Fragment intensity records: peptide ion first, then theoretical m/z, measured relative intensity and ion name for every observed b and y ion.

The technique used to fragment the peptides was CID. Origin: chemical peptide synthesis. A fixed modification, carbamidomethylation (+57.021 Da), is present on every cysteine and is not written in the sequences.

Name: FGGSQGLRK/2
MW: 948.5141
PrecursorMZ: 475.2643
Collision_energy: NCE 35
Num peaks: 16
147.113 8 y1+
205.097 17 b2+
262.119 8 b3+
301.193 3 y5++
303.214 15 y2+
344.709 43 y6++
349.151 5 b4+
373.219 61 y7++
401.730 100 y8++
416.298 8 y3+
601.378 26 y5+
647.315 2 b7+
688.410 13 y6+
745.432 22 y7+
802.453 29 y8+
803.416 27 b8+

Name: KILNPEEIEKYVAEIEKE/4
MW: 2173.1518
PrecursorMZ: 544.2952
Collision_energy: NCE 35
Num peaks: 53
242.186 2 b2+
259.645 10 y4++
276.155 7 y2+
283.687 1 b5++
324.166 8 y5++
348.208 22 b6++
355.270 9 b3+
359.685 12 y6++
370.201 1 y9+++
398.896 4 b10+++
405.198 31 y3+
409.219 4 y7++
412.729 10 b7++
413.215 11 y10+++
450.910 16 y11+++
453.250 8 b11+++
469.313 31 b4+
486.273 24 b12+++
490.750 2 y8++
493.924 8 y12+++
509.952 43 b13+++
518.282 43 y4+
533.793 4 b9++
536.938 4 y13+++
552.966 10 b14+++
554.798 6 y9++
566.366 3 b5+
569.289 23 y14+++
590.661 5 b15+++
597.840 6 b10++
607.304 4 y15+++
619.319 34 y10++
633.675 7 b16+++
644.998 3 y16+++
647.325 37 y5+
675.861 58 y11++
676.373 17 b17+++
679.372 56 b11++
682.693 5 y17+++
695.409 11 b6+
718.362 18 y6+
728.906 96 b12++
740.383 100 y12++
764.424 65 b13++
804.904 1 y13++
817.430 1 y7+
824.451 12 b7+
828.946 77 b14++
853.430 3 y14++
885.488 3 b15++
937.535 1 b8+
950.009 6 b16++
1066.578 1 b9+

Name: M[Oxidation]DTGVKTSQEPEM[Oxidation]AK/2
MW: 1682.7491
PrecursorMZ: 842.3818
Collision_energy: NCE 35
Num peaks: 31
263.070 5 b2+
364.117 5 b3+
365.185 9 y3+
421.139 2 b4+
424.695 2 y7++
494.228 2 y4+
520.207 20 b5+
582.782 6 y10++
591.281 63 y5+
595.772 2 b11++
648.302 4 b6+
660.293 1 b12++
660.827 7 y12++
711.351 100 y13++
720.323 12 y6+
733.811 3 b13++
749.350 7 b7+
769.329 13 b14++
848.382 1 y7+
935.414 26 y8+
964.440 4 b9+
1036.462 49 y9+
1093.483 38 b10+
1164.557 33 y10+
1190.536 2 b11+
1263.625 4 y11+
1319.578 10 b12+
1320.646 12 y12+
1466.614 2 b13+
1536.721 1 y14+
1537.651 1 b14+

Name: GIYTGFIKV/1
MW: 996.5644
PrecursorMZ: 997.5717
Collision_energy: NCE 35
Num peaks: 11
334.176 2 b3+
359.265 8 y3+
435.224 5 b4+
492.245 11 b5+
506.334 11 y4+
563.355 27 y5+
639.314 97 b6+
664.403 42 y6+
752.398 100 b7+
827.466 53 y7+
880.493 21 b8+

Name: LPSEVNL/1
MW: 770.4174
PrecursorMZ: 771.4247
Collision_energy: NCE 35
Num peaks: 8
246.145 2 y2+
298.176 7 b3+
345.213 4 y3+
427.219 39 b4+
526.287 100 b5+
561.288 4 y5+
640.330 74 b6+
658.341 39 y6+